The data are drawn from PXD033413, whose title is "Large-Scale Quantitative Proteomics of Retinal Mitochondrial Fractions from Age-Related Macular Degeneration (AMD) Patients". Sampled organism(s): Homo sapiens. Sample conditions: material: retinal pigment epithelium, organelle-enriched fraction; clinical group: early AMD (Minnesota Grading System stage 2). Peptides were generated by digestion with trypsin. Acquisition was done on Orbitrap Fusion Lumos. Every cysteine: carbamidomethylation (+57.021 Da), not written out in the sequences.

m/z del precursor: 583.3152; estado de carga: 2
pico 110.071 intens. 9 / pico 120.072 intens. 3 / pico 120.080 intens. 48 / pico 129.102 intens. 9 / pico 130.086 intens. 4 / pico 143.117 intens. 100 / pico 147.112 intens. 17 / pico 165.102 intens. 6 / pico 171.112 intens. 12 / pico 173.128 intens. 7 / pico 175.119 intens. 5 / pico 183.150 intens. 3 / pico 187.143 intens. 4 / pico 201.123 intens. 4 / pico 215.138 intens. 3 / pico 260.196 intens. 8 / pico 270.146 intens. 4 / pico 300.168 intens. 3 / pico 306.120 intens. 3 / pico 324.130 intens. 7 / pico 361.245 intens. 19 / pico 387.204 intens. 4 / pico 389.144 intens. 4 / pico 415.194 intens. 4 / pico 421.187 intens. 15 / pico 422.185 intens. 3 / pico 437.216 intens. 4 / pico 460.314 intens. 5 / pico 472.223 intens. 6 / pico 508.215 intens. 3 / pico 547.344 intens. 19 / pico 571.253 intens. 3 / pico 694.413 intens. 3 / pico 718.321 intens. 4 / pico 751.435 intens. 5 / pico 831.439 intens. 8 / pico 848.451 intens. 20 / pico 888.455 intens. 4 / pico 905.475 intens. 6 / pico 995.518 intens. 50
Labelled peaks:
147.11	y1 +K
260.20	y2 +L
361.25	y3 +T
460.31	y4 +V
547.34	y5 +S
694.41	y6 +F
751.44	y7 +G
848.45	y8 +N(-nh3)
995.52	y9 +F
171.11	b2 +GI
415.19	b4 +FN(-nh3)
472.22	b5 +G
129.10	y1-H2O
130.09	y1-NH3
300.17	b3-H2O
143.12	a2
387.20	a4
173.13	int(VT-CO)
187.14	int(TL-CO)
201.12	int(VT)
215.14	int(TL)
389.14	int(N(-nh3)GFS)
120.08	F immonium
Top candidate: GIFN(-nh3)GFSVTLK [fair, 75%] or anything else [speculative, 25%]